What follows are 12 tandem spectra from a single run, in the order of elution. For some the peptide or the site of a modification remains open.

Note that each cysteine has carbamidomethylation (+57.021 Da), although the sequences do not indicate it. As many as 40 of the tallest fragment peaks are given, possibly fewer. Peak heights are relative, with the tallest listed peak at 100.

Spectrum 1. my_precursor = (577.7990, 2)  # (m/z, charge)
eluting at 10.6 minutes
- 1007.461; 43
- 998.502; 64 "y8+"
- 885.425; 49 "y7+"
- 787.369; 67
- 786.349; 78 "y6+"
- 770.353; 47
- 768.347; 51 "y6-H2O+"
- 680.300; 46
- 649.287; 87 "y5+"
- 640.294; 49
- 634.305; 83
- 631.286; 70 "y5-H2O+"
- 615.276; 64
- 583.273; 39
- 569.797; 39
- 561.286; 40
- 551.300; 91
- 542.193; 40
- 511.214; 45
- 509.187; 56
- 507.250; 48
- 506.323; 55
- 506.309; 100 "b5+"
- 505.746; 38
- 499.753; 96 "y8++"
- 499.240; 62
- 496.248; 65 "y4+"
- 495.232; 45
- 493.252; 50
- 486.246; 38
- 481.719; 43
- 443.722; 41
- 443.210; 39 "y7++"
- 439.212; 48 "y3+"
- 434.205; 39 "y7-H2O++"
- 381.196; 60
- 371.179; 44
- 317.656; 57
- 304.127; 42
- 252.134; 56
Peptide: GVIVHH(ox)GYEK, fair

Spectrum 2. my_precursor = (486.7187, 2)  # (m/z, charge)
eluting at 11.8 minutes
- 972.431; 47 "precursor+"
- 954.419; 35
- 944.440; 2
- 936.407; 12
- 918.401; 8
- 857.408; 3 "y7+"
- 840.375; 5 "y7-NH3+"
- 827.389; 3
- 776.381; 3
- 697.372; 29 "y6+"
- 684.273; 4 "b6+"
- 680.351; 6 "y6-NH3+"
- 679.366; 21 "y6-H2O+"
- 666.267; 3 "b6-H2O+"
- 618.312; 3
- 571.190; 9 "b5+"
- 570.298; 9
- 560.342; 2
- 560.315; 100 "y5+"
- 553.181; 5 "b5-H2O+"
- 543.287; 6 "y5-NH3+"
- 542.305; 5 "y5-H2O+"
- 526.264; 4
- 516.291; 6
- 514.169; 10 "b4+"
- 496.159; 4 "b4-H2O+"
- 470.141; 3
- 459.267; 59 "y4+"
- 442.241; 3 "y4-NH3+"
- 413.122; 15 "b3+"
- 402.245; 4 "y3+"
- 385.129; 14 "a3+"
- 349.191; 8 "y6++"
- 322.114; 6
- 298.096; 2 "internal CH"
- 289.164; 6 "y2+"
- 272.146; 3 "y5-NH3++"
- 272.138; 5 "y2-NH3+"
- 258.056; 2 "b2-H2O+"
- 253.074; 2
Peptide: (fo)-SCHTGINR, good
Molecular formula: C37H61N15O14S
Matched intensity: 79%
Bonds covered: 6 of 7

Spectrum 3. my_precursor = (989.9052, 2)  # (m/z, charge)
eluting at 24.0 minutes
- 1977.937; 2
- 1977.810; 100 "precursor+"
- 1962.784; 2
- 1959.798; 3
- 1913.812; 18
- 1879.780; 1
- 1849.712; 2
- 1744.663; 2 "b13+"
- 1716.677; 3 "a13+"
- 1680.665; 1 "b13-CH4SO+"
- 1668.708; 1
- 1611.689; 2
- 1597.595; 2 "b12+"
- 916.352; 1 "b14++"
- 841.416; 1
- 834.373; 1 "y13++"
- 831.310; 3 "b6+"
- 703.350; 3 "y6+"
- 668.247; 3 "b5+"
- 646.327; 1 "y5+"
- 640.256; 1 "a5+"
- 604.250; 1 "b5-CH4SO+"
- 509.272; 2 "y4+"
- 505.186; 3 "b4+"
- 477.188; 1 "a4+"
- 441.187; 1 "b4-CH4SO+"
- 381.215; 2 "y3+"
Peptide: YM(ox)GHYYCFHGHQFSK isolated at M+1, good
Molecular formula: C91H116N24O23S2
Matched intensity: 79%
Bonds covered: 10 of 14

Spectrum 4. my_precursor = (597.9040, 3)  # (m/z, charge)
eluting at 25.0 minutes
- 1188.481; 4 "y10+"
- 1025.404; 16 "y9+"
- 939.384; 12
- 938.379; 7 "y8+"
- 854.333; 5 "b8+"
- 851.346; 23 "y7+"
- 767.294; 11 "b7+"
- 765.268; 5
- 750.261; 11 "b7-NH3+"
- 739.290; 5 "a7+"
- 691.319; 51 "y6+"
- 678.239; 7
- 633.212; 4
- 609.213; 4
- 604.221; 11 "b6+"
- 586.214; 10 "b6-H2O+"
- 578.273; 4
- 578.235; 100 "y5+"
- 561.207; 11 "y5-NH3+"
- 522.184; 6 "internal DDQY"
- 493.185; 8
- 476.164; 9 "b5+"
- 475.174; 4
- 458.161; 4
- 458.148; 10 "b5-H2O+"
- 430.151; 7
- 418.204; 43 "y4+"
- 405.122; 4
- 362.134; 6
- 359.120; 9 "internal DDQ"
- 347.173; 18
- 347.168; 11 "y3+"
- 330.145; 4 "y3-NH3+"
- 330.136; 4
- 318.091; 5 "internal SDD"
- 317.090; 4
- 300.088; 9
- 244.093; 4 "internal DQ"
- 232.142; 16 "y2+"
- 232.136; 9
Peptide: ASSDDQYSSCLCAN(deam)GR, firm
Molecular formula: C68H106N22O31S2
Matched intensity: 77%
Bonds covered: 10 of 15

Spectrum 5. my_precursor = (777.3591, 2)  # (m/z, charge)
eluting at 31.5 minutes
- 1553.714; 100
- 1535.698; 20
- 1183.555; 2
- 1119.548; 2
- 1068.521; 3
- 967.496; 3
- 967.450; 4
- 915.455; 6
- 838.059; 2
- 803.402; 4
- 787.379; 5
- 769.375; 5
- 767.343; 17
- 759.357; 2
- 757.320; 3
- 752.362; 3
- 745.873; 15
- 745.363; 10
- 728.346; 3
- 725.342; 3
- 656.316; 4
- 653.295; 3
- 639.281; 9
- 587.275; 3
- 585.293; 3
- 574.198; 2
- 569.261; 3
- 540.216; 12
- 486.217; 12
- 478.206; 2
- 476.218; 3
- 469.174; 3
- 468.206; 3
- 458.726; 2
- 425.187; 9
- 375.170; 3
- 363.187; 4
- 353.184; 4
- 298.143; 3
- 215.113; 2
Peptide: unassigned

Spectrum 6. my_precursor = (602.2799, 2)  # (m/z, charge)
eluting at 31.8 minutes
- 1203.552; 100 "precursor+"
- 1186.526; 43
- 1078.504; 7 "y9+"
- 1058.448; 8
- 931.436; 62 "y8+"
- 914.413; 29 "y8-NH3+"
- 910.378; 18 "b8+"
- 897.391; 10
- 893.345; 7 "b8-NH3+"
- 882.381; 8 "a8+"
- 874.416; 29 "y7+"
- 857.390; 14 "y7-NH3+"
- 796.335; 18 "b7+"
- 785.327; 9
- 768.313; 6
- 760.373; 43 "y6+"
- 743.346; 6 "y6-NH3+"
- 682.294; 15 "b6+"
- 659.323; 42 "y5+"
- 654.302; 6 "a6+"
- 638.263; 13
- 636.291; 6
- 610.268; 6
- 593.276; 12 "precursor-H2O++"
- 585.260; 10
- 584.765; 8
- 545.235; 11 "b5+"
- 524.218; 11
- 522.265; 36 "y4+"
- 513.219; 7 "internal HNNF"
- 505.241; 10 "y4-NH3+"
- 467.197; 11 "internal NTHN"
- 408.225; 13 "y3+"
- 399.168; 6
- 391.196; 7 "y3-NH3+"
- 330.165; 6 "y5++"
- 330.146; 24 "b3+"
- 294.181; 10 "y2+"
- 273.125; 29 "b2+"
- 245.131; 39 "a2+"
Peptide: (fo)-PFGNTHNNFK, good
Molecular formula: C54H74N16O16
Matched intensity: 82%
Bonds covered: 8 of 9

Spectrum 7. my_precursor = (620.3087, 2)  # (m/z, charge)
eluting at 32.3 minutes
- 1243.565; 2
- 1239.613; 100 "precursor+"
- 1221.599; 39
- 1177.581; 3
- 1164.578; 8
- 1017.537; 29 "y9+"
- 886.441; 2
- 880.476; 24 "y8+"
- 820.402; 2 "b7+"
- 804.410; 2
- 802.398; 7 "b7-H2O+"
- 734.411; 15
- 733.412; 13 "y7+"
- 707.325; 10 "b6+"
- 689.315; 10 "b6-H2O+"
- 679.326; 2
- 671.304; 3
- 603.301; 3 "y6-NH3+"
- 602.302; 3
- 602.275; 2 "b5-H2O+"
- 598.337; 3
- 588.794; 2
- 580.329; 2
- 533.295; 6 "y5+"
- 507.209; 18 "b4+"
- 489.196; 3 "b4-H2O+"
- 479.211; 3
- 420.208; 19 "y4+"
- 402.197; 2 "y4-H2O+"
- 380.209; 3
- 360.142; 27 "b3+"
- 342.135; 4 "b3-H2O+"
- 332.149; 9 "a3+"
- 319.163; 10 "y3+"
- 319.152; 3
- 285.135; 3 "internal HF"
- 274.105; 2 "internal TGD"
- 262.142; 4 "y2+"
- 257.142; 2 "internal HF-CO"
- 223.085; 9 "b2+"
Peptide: (fo)-GHHFLSITGDK, fair

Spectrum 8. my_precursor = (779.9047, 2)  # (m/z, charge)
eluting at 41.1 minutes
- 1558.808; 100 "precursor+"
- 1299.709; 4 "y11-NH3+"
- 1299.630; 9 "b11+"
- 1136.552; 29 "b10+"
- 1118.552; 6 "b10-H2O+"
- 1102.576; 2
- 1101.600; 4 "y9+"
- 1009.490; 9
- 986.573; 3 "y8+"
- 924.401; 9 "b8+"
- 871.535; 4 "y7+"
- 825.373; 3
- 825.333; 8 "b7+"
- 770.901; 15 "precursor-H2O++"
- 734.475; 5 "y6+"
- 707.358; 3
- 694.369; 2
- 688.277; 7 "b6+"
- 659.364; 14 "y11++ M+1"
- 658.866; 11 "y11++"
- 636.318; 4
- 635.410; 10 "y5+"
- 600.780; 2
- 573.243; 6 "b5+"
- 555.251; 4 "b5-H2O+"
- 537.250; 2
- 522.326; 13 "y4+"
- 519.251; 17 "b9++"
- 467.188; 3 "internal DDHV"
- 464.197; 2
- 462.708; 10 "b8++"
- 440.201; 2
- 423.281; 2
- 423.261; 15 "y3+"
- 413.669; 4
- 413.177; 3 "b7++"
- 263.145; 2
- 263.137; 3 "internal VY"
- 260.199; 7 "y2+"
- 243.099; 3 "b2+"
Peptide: (fo)-VDSKDDHVIVYLK, good
Molecular formula: C70H111N17O23
Matched intensity: 89%
Bonds covered: 9 of 12

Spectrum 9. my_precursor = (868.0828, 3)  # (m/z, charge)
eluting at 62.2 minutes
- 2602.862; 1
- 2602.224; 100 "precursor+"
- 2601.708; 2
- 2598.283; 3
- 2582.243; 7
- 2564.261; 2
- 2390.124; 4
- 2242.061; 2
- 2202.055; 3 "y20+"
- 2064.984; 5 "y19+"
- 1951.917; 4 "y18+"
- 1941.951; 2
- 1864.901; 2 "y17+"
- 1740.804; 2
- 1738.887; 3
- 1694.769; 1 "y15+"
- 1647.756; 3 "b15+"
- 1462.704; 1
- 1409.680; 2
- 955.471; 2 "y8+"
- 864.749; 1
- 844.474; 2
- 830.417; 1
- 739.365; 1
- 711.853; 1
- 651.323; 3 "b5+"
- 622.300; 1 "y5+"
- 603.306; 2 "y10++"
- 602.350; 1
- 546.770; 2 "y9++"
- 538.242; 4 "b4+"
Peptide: (fo)-VSWHLSGLGSETDIHGLYFEGNR, speculative; alternatively VS(fo)WHLSGLGSETDIHGLYFEGNR, speculative

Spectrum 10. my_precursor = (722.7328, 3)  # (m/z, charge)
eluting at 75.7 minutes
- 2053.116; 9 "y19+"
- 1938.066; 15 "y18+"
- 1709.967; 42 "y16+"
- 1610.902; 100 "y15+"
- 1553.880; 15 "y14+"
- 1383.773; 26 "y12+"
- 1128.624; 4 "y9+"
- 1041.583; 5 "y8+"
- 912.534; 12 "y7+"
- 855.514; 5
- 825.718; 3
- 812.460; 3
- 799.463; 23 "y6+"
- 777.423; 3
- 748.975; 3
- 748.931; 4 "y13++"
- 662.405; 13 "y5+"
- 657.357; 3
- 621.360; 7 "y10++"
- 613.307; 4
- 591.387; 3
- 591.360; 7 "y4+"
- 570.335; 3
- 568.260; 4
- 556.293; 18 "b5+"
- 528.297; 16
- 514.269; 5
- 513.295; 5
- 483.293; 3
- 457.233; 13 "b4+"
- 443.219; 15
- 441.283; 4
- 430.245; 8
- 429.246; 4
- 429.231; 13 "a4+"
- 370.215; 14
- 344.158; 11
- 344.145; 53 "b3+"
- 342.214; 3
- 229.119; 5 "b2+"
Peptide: IDDLVGGLAALSELHAFK(fo)LR, good
Molecular formula: C98H160N26O29
Matched intensity: 76%
Bonds covered: 15 of 19

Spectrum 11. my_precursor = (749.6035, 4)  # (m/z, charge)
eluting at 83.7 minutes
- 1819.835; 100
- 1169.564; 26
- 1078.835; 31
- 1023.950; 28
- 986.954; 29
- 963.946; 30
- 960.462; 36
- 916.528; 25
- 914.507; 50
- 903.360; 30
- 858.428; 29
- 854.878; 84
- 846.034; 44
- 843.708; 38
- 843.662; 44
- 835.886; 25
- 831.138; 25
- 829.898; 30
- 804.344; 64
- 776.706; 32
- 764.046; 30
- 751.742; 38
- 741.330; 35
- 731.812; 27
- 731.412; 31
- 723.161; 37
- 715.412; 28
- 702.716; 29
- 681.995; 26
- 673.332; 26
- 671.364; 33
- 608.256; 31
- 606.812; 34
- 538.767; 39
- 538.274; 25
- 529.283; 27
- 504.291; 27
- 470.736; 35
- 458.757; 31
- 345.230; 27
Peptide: no confident match

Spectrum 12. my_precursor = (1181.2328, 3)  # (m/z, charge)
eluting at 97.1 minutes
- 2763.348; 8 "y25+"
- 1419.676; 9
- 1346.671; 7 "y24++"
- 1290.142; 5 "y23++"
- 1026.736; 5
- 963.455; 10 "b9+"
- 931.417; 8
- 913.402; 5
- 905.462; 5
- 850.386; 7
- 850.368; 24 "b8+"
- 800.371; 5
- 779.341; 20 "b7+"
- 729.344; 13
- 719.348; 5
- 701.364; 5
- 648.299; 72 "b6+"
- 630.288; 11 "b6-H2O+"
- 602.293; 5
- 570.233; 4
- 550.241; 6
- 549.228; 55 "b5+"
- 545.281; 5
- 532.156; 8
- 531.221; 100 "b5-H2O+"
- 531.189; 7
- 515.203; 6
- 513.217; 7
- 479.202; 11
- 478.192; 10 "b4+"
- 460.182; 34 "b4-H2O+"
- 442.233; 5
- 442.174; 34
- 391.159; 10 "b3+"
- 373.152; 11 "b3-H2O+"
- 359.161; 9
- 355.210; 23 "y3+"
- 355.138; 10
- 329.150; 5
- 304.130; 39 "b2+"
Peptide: (fo)-FQSSAVMALQEASEAYLVGLFEDTNLCAIHAK, tentative

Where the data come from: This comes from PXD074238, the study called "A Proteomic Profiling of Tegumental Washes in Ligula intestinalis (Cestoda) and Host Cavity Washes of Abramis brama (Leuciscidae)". The study characterises the host–parasite interface between Ligula intestinalis plerocercoids and their fish host, the common bream. Proteomes of tegumental washes from the parasite surface and of body cavity washes from infected and uninfected bream were compared, with each sample run in duplicate. The sample: extract: PBS wash with protease inhibitors. The peptides result from digestion with trypsin. Measured on timsTOF Pro.